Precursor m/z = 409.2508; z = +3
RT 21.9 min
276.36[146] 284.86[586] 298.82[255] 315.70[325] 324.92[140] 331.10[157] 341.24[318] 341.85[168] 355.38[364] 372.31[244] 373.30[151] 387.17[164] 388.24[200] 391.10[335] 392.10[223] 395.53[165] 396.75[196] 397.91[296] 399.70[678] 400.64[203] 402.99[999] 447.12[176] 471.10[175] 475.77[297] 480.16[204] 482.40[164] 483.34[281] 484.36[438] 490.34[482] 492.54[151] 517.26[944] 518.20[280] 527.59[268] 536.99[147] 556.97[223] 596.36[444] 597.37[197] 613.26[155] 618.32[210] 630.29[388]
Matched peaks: {"b5(2+)": 298.82, "y5(2+)": 315.70, "b6(2+)": 355.38, "y6(2+)": 372.31, "b4": 483.34, "y4": 517.26, "y4 M+1": 518.20, "y9(2+)": 556.97, "b5": 596.36, "b5 M+1": 597.37, "y5": 630.29}
Best candidate: LKQLLLNNNR 0.99
Mods: none
Calculated monoisotopic mass: 1224.7303 Da
Mass error: +0.3 ppm
Share of listed intensity explained: 33%
Backbone bonds with an ion: 4 of 9
Organism: Chlamydomonas reinhardtii
Order not shown by the fragments: K2-L4, N7-R10

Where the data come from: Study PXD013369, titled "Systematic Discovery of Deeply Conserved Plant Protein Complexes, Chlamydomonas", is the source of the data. Sample: Chlamydomonas reinhardtii. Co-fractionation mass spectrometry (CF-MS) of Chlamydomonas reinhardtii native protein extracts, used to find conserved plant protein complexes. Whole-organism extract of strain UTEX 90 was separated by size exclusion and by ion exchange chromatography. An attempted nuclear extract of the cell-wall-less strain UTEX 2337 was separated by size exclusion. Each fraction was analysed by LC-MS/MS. The sample: run type: fraction series; material: whole cells; fraction: 50. Digestion protease: trypsin. Fragmentation method: CID. Fragment masses are of low resolution, good to about 0.5 m/z.